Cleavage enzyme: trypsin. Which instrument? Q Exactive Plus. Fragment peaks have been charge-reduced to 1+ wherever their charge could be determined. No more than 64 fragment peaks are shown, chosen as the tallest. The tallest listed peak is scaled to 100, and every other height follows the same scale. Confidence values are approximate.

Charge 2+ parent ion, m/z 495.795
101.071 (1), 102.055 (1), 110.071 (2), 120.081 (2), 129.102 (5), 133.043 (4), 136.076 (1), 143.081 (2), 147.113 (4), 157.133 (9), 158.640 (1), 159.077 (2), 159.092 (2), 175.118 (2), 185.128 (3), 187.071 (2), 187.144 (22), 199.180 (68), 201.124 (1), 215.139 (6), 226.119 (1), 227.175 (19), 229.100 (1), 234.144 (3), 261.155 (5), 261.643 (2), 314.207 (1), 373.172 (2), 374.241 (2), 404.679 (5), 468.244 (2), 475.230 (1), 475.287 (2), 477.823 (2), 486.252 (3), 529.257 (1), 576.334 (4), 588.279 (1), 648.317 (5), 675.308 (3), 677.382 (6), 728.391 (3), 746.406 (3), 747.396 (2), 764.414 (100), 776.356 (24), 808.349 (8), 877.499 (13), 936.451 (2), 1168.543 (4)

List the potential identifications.
IISTTTLNK, probability 99%

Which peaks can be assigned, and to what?
129.102  y1-H2O
147.113  y1
187.144  TL-CO internal
199.180  a2
201.124  IS internal
215.139  TL internal
227.175  b2
261.155  y2
314.207  b3
374.241  y3
475.287  y4
576.334  y5
677.382  y6
746.406  y7-H2O
764.414  y7
877.499  y8

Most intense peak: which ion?
That's y7 at m/z 764.414, in other words the last 7 residues (STTTLNK), charge 1+.